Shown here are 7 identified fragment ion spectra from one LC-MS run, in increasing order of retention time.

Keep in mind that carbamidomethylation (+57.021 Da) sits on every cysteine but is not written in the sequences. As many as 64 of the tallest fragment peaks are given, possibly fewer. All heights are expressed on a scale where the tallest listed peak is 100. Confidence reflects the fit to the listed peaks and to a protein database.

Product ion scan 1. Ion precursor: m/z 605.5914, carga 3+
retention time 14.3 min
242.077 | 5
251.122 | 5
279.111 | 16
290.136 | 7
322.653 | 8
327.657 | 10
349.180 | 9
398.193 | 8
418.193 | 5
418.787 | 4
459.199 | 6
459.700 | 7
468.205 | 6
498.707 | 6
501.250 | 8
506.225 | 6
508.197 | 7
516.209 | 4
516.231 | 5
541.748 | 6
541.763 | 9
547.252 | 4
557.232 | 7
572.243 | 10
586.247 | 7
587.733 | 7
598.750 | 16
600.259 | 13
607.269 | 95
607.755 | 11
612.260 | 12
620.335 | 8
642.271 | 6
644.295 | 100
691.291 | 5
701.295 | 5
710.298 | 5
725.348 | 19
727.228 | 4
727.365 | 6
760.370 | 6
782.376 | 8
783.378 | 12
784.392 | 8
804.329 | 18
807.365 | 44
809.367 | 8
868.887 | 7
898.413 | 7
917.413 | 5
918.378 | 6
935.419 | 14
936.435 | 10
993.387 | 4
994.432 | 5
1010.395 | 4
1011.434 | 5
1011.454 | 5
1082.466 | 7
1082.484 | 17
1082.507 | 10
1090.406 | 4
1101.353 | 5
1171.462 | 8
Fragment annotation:
ion	m/z
y5^2+	322.653
b10^2+	506.225
y8-H2O^2+	508.197
y4	547.252
b11^2+	586.247
y11-NH3^2+	642.271
y5	644.295
b7	725.348
b8	782.376
y6	804.329
b10-NH3	994.432
b10	1011.454
y9	1090.406
b11	1171.462
Suggested sequence: AGDRDPLGNDCPEQDR, 90%
Mods: only the fixed ones
Elemental formula: C70H111N25O30S
Precursor mass error: -6.9 ppm
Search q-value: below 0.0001

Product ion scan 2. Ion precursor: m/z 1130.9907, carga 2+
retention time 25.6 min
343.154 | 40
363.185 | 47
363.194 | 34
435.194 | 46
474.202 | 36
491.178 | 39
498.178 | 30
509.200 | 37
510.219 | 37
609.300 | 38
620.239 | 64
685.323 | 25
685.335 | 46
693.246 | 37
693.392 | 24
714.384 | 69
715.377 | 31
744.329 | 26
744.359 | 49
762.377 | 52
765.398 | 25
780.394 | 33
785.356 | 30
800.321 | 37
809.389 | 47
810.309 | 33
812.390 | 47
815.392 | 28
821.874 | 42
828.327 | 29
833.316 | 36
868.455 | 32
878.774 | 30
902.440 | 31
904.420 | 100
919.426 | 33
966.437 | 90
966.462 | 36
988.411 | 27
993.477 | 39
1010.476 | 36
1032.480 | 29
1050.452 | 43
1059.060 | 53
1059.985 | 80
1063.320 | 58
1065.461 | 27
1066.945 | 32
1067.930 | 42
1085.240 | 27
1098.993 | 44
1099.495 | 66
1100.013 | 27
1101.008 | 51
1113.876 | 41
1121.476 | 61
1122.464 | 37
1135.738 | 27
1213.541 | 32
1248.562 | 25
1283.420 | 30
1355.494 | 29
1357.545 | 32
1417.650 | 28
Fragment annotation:
ion	m/z
y3	363.185
b4	491.178
y15^2+	821.874
y8	904.420
y9	1032.480
precursor-CH4SO^2+	1098.993
precursor-CH4SO^2+ isotope	1099.495
precursor-NH3^2+	1122.464
y11	1248.562
b12	1357.545
Suggested sequence: M[+15.9949]EVDQPEPADTQPEDISESK, 90%
Mods: oxidation on M1
Elemental formula: C92H145N23O41S
Precursor mass error: -0.9 ppm
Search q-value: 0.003

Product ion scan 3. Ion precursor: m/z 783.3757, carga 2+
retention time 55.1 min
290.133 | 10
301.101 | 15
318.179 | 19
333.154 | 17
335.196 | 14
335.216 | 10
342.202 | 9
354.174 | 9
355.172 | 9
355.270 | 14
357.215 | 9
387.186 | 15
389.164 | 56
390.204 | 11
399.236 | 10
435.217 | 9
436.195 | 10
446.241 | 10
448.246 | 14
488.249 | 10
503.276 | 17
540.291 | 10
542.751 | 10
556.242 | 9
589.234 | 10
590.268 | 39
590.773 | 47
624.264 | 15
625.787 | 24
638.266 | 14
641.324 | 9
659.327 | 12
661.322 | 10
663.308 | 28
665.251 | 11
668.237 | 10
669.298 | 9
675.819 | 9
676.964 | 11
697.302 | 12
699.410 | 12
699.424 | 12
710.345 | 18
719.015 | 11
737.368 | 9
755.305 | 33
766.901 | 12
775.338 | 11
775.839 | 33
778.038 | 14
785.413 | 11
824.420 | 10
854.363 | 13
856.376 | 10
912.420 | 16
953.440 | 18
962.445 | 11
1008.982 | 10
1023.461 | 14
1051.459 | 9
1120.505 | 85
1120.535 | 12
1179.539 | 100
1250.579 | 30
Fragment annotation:
ion	m/z
b3	318.179
y4	390.204
b4	446.241
y5	503.276
y6	663.308
y9	1023.461
y10	1120.505
Suggested sequence: FGIQPCSICLGDAK, 90%
Mods: only the fixed ones
Elemental formula: C67H108N18O21S2
Precursor mass error: -0.6 ppm
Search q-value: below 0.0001

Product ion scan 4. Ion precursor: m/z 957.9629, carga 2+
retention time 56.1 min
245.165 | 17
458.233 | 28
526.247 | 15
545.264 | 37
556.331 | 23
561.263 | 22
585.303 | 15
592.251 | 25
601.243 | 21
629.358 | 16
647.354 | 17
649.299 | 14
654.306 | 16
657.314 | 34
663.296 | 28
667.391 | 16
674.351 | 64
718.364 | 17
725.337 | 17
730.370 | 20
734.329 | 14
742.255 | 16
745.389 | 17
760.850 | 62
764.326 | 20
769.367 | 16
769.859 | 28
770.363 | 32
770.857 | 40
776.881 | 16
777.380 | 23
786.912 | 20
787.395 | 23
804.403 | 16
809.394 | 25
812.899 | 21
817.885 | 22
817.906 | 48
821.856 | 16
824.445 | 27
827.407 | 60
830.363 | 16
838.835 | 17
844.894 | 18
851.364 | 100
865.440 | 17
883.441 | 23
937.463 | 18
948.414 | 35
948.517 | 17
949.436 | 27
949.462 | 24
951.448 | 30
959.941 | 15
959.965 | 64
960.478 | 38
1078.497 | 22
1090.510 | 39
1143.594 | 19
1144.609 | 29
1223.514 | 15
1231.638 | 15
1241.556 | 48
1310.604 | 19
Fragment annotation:
ion	m/z
b5	561.263
y4	592.251
b6-NH3	657.314
y5	663.296
b6	674.351
y6	764.326
y7	851.364
precursor-NH3^2+	949.436
y9	1078.497
y10	1241.556
Suggested sequence: LADFNIYQVSTAEQCR, 90%
Mods: only the fixed ones
Elemental formula: C82H127N23O28S
Precursor mass error: +8.9 ppm
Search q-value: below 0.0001

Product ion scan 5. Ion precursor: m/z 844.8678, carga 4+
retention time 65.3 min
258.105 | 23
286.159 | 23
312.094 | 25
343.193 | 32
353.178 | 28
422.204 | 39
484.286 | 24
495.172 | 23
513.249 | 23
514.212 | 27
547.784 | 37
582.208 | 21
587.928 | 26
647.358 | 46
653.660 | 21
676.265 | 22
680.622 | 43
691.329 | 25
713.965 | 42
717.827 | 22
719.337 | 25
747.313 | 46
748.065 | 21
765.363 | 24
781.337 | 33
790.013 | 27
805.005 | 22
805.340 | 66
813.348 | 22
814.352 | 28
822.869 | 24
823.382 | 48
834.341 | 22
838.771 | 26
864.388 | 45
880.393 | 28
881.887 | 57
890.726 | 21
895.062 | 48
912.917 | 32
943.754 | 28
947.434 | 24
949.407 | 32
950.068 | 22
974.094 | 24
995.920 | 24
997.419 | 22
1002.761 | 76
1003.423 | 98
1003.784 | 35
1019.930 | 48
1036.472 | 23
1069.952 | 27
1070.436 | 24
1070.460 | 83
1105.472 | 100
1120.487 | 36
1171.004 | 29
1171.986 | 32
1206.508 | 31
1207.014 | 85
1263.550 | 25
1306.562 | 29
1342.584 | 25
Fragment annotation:
ion	m/z
b3	258.105
int. ASIA	343.193
b4-H2O	353.178
int. TDYD	495.172
b6-H2O	676.265
b7-H2O	747.313
y13-NH3^2+	814.352
y13^2+	822.869
b8-H2O	834.341
y14^2+	880.393
y23^3+	895.062
b9-H2O	947.434
y24^3+	949.407
y25^3+	1002.761
b10	1036.472
y17^2+	1069.952
y18^2+	1105.472
y19^2+	1171.004
y20^2+	1206.508
y20^2+ isotope	1207.014
y22^2+	1306.562
Suggested sequence: EAGICYASIAMATDYDCWKEHEEAVSVDR, 90%
Mods: only the fixed ones
Elemental formula: C143H214N38O51S3
Precursor mass error: -1.8 ppm
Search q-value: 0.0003

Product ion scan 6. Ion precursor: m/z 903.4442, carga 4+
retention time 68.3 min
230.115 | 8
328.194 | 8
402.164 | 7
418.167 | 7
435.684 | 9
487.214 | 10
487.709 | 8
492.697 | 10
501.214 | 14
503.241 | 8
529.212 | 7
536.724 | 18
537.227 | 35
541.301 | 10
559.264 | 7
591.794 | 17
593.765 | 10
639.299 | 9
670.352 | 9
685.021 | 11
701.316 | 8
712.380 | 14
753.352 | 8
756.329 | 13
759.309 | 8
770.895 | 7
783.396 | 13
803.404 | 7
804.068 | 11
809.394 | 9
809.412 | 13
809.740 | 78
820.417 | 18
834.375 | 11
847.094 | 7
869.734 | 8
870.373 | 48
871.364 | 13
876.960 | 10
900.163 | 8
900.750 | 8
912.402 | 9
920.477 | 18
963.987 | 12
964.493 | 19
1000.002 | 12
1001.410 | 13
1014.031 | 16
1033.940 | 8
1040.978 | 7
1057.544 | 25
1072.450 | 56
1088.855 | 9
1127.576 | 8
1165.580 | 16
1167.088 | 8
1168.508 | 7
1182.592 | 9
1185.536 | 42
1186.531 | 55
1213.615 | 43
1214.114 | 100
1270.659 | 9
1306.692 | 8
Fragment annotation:
ion	m/z
b7^2+	435.684
b8-NH3^2+	492.697
b8^2+	501.214
b9^2+	536.724
y12^2+	591.794
y14^2+	712.380
b6	756.329
y24^3+	809.412
y16^2+	820.417
b15-NH3^2+	834.375
y25^3+	847.094
b7	870.373
y17^2+	876.960
y18^2+	920.477
y19^2+	963.987
y19^2+ isotope	964.493
b8	1001.410
b9	1072.450
y12-NH3	1165.580
b10-NH3	1168.508
y12	1182.592
b10	1185.536
b10 isotope	1186.531
y24^2+	1213.615
y24^2+ isotope	1214.114
Suggested sequence: HNLFEDNMALPSESVSSLTDLKPPTGSNQASPAR, 90%
Mods: none
Elemental formula: C153H244N44O55S
Precursor mass error: +3.0 ppm
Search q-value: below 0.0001

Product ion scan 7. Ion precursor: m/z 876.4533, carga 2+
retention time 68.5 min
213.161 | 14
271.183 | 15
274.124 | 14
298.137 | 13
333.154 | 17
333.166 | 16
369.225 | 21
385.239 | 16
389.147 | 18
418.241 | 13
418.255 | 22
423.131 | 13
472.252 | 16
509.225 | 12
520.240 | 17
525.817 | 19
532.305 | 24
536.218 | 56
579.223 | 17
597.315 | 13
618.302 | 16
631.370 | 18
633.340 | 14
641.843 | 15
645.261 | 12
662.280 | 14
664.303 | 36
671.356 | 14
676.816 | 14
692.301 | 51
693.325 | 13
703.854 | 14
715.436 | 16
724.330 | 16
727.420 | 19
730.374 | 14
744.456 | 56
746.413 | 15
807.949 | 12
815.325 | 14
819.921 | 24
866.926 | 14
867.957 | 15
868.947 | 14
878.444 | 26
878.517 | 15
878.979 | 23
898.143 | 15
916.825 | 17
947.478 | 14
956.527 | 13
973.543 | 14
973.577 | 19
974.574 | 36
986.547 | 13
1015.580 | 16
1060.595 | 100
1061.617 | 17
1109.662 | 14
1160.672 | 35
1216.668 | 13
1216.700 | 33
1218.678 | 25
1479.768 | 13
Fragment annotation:
ion	m/z
b2	274.124
b3	389.147
int. CDF	423.131
y5	532.305
b4	536.218
y6	631.370
b6	692.301
y7-NH3	727.420
y7	744.456
y15^2+	819.921
precursor-NH3^2+	867.957
y9-NH3	956.527
y9	973.577
y10	1060.595
y12	1216.700
Suggested sequence: LCDFGVSTQLVNSIAK, 99%
Mods: only the fixed ones
Elemental formula: C76H126N20O25S
Precursor mass error: -0.2 ppm
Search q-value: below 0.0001

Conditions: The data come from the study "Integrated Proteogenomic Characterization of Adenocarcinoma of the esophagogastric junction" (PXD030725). Sample organism: Homo sapiens. The sample: material: esophagogastric junction tissue. Digestion enzyme: trypsin. For these measurements the instrument was autoflex.